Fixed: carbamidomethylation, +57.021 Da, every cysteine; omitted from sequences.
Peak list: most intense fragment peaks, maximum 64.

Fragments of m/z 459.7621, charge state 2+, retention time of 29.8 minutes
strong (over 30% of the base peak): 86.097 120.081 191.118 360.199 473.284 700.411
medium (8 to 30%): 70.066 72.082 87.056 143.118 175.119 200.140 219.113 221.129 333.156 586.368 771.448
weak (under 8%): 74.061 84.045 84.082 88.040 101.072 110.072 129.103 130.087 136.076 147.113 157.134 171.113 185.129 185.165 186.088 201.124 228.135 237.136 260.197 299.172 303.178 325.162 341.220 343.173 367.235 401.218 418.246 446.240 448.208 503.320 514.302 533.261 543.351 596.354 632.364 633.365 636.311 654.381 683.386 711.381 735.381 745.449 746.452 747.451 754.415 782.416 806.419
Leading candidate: FANLIGQR (secure, 99%)
Mods: none; Molecular formula: C41H67N13O11; Calculated mass: 917.5083 Da; Precursor error: +1.5 ppm; Intensity explained: 76%; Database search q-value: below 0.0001; Species: Photorhabdus laumondii; Order taken from the database: none
Assigned peaks: imm(Q-NH3) = 84.045, imm(L/I) = 86.097, imm(N) = 87.056, imm(Q) = 101.072, imm(F) = 120.081, internal IG-CO = 143.118, internal IG = 171.113, y1 = 175.119, internal AN = 186.088, a2 = 191.118, internal NL-CO = 200.140, b2 = 219.113, internal NL = 228.135, internal ANL = 299.172, y2 = 303.178, b3 = 333.156, internal NLI = 341.220, y3-NH3 = 343.173, y3 = 360.199, a4 = 418.246, b4 = 446.240, y4 = 473.284, y5 = 586.368, y6-NH3 = 683.386, y6 = 700.411, y7-NH3 = 754.415, y7 = 771.448

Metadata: Species of origin: Photorhabdus laumondii. Peptides were produced with trypsin as the protease. Measured on Q Exactive.